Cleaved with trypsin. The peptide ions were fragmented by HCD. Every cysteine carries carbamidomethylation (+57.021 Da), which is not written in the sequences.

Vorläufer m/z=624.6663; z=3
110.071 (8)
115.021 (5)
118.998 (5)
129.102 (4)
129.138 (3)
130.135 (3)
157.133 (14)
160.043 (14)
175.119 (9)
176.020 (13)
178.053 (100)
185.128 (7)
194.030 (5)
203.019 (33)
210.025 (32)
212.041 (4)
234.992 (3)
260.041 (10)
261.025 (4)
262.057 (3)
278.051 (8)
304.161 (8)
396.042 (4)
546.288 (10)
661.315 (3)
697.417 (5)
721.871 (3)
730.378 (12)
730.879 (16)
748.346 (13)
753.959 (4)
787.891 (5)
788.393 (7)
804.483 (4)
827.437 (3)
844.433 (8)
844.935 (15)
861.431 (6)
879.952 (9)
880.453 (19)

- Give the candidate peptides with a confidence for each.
  LALDERGQKLSDLEER (confidence 99%)

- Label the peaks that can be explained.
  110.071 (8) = ?
115.021 (5) = ?
118.998 (5) = ?
129.102 (4) = ?
129.138 (3) = ?
130.135 (3) = ?
157.133 (14) = a2
160.043 (14) = ?
175.119 (9) = y1
176.020 (13) = ?
178.053 (100) = ?
185.128 (7) = b2
194.030 (5) = ?
203.019 (33) = ?
210.025 (32) = ?
212.041 (4) = ?
234.992 (3) = ?
260.041 (10) = ?
261.025 (4) = ?
262.057 (3) = ?
278.051 (8) = ?
304.161 (8) = y2
396.042 (4) = ?
546.288 (10) = y4
661.315 (3) = y5
697.417 (5) = ?
721.871 (3) = y12-17(2+)
730.378 (12) = y12(2+)
730.879 (16) = y12(2+) isotope
748.346 (13) = y6
753.959 (4) = ?
787.891 (5) = y13(2+)
788.393 (7) = y13(2+) isotope
804.483 (4) = ?
827.437 (3) = ?
844.433 (8) = y14(2+)
844.935 (15) = y14(2+) isotope
861.431 (6) = y7
879.952 (9) = y15(2+)
880.453 (19) = y15(2+) isotope

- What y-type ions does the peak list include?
  y1, y2, y4, y5, y6, y7, y12, y13, y14 and y15.